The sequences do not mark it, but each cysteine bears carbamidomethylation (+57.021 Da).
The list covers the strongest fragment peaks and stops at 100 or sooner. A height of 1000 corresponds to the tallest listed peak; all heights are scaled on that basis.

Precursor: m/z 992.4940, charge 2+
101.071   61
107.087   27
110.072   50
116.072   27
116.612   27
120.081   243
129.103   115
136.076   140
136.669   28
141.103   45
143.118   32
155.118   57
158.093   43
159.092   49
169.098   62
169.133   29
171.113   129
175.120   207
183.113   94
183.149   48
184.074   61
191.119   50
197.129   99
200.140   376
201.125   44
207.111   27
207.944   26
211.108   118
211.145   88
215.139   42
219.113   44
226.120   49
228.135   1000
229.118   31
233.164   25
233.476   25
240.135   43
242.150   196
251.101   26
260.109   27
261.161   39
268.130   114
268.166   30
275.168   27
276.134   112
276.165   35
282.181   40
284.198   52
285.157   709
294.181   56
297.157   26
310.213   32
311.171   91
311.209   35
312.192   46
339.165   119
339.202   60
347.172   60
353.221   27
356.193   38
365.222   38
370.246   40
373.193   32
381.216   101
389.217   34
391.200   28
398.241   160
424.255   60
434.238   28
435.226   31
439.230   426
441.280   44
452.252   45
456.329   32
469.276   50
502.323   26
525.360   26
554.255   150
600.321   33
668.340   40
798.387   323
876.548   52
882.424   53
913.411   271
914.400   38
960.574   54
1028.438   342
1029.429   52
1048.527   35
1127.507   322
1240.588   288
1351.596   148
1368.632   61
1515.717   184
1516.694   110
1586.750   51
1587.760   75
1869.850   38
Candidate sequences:
1. NLGLAFQLVDDMLDYTR (confidence 99%)
Modified residues: none
Formula: C88H138N22O28S
Precursor neutral mass: 1982.973 Da
Residues the ladder does not order: N1-L2, M12-L13
Fragment assignments: 101.07 [imm Q]; 120.08 [imm F]; 136.08 [imm Y]; 143.12 [int LG-CO]; 158.09 [y1-NH3]; 171.11 [int LG]; 175.12 [y1]; 191.12 [int AF-CO]; 200.14 [a2]; 201.13 [int LD-CO]; 211.11 [b2-NH3]; 219.11 [int AF]; 228.14 [b2]; 229.12 [int LD]; 242.15 [int QL]; 268.13 [b3-NH3]; 276.13 [int FQ]; 276.17 [y2]; 284.20 [int LGL]; 285.16 [b3]; 347.17 [int AFQ]; 370.25 [a4]; 381.22 [b4-NH3]; 389.22 [int FQL]; 398.24 [b4]; 439.23 [y3]; 441.28 [a5]; 452.25 [b5-NH3]; 469.28 [b5]; 554.26 [y4]; 798.39 [y6]; 913.41 [y7]; 1028.44 [y8]; 1127.51 [y9]; 1240.59 [y10]; 1368.63 [y11]; 1515.72 [y12]; 1586.75 [y13]; 1587.76 [y13 isotope]

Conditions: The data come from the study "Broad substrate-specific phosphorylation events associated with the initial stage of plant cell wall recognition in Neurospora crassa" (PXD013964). Sampled organism(s): Neurospora crassa. Experimental condition: strain: FGSC 2489; genotype: wild type; medium: Vogel's salts, pre-grown on 2% sucrose; treatment: D-xylose; dose: 2 mM; time: 2 minute. enzyme=trypsin. The mass spectrometer was Q Exactive.